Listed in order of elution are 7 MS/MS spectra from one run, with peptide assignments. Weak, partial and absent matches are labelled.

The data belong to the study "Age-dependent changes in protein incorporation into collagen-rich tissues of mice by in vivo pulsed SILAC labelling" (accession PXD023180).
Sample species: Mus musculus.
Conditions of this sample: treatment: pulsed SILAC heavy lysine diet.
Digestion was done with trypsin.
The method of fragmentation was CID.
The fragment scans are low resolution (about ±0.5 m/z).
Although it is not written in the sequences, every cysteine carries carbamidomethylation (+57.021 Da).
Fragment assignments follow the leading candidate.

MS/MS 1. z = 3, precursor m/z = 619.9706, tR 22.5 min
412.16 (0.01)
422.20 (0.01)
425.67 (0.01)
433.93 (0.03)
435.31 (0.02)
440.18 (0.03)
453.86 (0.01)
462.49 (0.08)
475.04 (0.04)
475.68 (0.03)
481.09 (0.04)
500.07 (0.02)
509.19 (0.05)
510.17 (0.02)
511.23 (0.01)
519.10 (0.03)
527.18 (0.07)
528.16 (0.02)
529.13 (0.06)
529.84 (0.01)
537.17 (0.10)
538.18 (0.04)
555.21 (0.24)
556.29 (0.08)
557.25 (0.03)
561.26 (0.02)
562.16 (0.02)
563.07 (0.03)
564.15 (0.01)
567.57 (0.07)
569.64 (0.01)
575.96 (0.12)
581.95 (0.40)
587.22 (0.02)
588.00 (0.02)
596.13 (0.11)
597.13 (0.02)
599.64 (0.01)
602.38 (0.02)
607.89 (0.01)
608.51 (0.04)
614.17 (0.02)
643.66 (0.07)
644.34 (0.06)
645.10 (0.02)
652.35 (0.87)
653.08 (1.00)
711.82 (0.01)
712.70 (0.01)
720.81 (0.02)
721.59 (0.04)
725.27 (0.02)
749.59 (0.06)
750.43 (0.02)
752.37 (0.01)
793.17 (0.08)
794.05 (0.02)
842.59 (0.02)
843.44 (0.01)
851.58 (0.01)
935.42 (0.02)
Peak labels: 462.49 y9 2+; 537.17 b6-H2O; 538.18 b6-H2O isotope; 555.21 b6; 556.29 b6 isotope; 575.96 y18-H2O 3+ or y18-NH3 3+; 581.95 y18 3+; 596.13 y12 2+; 652.35 y13 2+; 749.59 y15 2+; 842.59 b18 2+
Putative peptide: DGTSGHP(ox)GPIGPP(ox)GPRGNR
Confidence: 0.70
Competing matches: something else, probability 0.30

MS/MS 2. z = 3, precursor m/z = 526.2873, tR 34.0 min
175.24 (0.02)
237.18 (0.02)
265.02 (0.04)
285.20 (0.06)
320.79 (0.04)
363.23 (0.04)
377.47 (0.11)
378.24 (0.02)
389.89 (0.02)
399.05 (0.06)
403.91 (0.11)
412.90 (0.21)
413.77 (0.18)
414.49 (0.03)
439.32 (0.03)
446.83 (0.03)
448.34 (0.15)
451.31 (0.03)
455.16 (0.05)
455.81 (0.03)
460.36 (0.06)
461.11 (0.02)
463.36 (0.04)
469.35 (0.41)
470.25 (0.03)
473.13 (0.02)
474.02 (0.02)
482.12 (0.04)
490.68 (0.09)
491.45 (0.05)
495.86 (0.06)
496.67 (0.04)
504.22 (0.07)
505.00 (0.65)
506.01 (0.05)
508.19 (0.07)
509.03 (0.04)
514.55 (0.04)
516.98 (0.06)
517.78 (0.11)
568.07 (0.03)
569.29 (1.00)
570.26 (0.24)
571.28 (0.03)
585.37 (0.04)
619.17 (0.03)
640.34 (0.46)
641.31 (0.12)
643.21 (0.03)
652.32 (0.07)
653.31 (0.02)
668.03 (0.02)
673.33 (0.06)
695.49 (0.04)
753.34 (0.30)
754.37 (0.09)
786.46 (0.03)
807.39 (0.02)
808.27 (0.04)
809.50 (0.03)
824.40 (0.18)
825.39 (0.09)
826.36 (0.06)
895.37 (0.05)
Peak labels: 377.47 y7 2+ or b6 2+; 403.91 b7-H2O 2+ or y8-H2O 2+; 412.90 y8 2+ or b7 2+; 463.36 y9 2+; 469.35 b8 2+; 505.00 b9 2+; 569.29 y5; 570.26 y5 isotope; 640.34 y6; 641.31 y6 isotope; 652.32 b5; 653.31 b5 isotope; 753.34 b6 or y7; 824.40 y8 or b7
Putative peptide: M(ox)QK(+6)EITALAPSTMK(+6)
Confidence: 0.75
Competing matches: something else, probability 0.25

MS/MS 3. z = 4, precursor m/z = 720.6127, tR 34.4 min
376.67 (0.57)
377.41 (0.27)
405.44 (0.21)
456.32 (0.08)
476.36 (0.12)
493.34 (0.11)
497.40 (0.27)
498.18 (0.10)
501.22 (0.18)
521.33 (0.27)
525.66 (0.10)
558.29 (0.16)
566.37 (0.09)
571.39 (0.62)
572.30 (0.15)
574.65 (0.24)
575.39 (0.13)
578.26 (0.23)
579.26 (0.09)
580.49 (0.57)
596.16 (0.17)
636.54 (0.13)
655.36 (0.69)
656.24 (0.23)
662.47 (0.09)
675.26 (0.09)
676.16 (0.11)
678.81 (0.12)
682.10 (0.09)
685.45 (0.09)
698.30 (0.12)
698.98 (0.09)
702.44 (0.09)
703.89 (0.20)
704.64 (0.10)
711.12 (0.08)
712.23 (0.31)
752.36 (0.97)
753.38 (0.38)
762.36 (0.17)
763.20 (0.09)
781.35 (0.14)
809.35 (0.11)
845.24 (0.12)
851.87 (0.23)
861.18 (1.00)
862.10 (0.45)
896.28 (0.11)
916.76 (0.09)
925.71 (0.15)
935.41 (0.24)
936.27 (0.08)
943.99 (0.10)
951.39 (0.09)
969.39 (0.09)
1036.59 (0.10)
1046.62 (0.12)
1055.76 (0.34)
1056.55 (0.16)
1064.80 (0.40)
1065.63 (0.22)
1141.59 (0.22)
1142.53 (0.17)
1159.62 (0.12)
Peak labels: 376.67 y8 2+; 497.40 y11 2+; 501.22 y5; 521.33 b6-H2O; 558.29 y6; 578.26 b7-H2O; 579.26 b7-H2O isotope; 580.49 b14 2+; 596.16 b7; 655.36 y7; 656.24 y7 isotope; 675.26 b8-H2O; 752.36 y8; 753.38 y8 isotope; 809.35 y9; 861.18 y19 2+; 896.28 y10 or y20 2+; 943.99 b22 2+; 1055.76 b25-H2O 2+; 1064.80 b25 2+; 1141.59 b14-H2O; 1159.62 b14
Putative peptide: GLTGPIGPP(ox)GPAGAP(ox)GDKGEAGPSGPPGPTGAR
Confidence: 0.35
Competing matches: something else, probability 0.65

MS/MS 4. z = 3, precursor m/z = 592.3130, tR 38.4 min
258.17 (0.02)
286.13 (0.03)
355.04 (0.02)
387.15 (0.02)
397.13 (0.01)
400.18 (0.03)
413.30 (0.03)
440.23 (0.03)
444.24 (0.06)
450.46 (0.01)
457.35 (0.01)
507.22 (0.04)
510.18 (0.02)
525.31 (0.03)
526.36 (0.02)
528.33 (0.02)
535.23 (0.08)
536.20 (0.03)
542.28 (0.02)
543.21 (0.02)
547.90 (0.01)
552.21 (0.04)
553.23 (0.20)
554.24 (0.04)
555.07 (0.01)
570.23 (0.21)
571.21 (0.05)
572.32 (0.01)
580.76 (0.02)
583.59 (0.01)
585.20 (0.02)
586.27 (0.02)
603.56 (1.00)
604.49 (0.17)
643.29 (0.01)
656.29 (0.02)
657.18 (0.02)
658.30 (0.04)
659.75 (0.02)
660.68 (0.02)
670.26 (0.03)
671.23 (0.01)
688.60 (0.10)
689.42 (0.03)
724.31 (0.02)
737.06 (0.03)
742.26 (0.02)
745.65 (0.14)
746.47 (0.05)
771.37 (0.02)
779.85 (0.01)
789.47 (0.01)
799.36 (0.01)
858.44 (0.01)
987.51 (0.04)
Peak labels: 286.13 b3; 400.18 b4; 413.30 y8 2+; 525.31 y5-NH3; 542.28 y5; 553.23 b6-NH3; 554.24 b6-NH3 isotope; 570.23 b6; 571.21 b6 isotope; 603.56 y12 2+; 688.60 y14 2+; 745.65 y15 2+
Putative peptide: DGLNGLPGP(ox)IGP(ox)P(ox)GPRGR
Confidence: 0.25
Competing matches: DGLNGLP(ox)GPIGP(ox)P(ox)GPRGR, probability 0.05; something else, probability 0.70

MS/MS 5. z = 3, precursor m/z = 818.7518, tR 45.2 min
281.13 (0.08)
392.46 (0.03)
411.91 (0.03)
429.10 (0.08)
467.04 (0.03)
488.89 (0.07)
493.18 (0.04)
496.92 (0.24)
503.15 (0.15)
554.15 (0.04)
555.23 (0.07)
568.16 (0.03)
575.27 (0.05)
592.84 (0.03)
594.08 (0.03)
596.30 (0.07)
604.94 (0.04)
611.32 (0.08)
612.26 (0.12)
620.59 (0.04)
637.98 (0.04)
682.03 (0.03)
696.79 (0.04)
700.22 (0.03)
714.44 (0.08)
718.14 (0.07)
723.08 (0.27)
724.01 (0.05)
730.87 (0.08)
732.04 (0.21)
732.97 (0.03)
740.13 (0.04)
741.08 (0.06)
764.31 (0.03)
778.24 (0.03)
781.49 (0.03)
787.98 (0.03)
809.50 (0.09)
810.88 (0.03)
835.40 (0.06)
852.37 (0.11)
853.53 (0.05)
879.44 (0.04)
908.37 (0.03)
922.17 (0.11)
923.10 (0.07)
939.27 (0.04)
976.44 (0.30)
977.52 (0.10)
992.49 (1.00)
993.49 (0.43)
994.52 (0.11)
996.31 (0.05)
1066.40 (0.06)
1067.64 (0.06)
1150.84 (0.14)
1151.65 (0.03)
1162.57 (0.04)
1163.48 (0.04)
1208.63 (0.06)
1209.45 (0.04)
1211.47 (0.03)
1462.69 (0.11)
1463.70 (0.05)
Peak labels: 281.13 a4; 467.04 b6; 496.92 y10 2+; 555.23 y5; 611.32 b8; 612.26 y6; 732.04 b17 2+; 781.49 y16 2+; 879.44 y9; 922.17 b21 2+; 992.49 y10; 993.49 y10 isotope; 1150.84 y25 2+; 1162.57 y12; 1462.69 b17; 1463.70 b17 isotope
Putative peptide: GPPGSAGSPGKDGLNGLP(ox)GPIGP(ox)P(ox)GPR
Confidence: 0.20
Competing matches: GPPGSAGSPGKDGLNGLP(ox)GPIGPP(ox)GP(ox)R, probability 0.20; something else, probability 0.60

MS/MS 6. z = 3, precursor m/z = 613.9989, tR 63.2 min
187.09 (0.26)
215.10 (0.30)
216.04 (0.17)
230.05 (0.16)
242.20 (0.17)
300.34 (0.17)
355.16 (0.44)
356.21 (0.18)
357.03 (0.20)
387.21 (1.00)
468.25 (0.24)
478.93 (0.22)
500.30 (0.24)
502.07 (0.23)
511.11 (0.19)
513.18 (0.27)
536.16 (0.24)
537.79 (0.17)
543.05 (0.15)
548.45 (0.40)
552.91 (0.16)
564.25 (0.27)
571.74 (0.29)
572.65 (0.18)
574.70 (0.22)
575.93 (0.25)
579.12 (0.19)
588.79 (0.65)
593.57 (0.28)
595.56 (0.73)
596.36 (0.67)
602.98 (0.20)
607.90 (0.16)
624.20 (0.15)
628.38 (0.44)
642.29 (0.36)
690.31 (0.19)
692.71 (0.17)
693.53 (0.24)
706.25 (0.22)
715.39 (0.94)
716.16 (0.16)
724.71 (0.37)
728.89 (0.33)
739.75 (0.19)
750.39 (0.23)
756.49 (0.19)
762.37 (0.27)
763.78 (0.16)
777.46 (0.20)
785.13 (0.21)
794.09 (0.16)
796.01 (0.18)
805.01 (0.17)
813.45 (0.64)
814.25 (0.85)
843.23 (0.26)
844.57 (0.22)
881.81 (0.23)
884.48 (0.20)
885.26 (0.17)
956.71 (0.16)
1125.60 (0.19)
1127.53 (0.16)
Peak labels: 187.09 a2; 215.10 b2; 387.21 y3; 478.93 y8 2+; 500.30 y4; 513.18 b5; 624.20 b6-H2O; 628.38 y5; 642.29 b6; 715.39 y6; 813.45 y14 2+; 843.23 y7; 844.57 b15 2+; 884.48 b8; 1125.60 b10
Putative peptide: TLQGLEIELQSQLSM(ox)K(+6)
Confidence: 0.80
Competing matches: TIQGLEIELQSQLSM(ox)K(+6), probability 0.20

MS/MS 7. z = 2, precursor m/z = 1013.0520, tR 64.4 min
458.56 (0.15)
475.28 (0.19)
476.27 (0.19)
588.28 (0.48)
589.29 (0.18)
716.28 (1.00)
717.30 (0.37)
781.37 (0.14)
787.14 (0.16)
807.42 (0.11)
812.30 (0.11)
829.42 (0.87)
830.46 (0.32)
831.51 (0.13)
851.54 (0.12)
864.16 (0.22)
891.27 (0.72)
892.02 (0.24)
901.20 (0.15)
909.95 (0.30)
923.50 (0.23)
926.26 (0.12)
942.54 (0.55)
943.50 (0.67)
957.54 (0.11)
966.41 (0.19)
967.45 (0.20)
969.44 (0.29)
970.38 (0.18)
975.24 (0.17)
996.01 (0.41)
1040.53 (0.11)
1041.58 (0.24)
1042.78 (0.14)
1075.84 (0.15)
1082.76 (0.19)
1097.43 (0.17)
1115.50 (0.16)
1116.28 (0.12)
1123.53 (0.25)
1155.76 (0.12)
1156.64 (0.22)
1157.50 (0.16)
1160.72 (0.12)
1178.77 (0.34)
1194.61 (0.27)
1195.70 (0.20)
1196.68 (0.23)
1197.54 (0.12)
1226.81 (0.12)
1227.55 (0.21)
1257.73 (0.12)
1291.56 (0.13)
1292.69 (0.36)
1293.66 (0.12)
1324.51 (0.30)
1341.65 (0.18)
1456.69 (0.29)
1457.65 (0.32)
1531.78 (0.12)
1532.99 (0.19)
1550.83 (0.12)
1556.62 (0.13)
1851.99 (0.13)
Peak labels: 475.28 y4; 588.28 y5; 589.29 y5 isotope; 716.28 y6; 717.30 y6 isotope; 781.37 b8-NH3; 829.42 y7; 830.46 y7 isotope; 942.54 y8; 966.41 b10-H2O; 967.45 b10-NH3; 1041.58 y9; 1042.78 y9 isotope; 1156.64 y10; 1157.50 y10 isotope; 1196.68 b12; 1197.54 b12 isotope; 1227.55 y11; 1292.69 b13-NH3; 1293.66 b13-NH3 isotope; 1341.65 y12; 1456.69 y13; 1457.65 y13 isotope; 1550.83 b15
Putative peptide: ILAATVDNAN(deam)VLLQIDNAR
Confidence: 0.55
Competing matches: ILAATVDNANVLLQ(deam)IDNAR, probability 0.20; ILAATVDN(deam)ANVLLQIDNAR, probability 0.10
Protein match: Keratin, type I cytoskeletal 14 (Krt14, Q61781)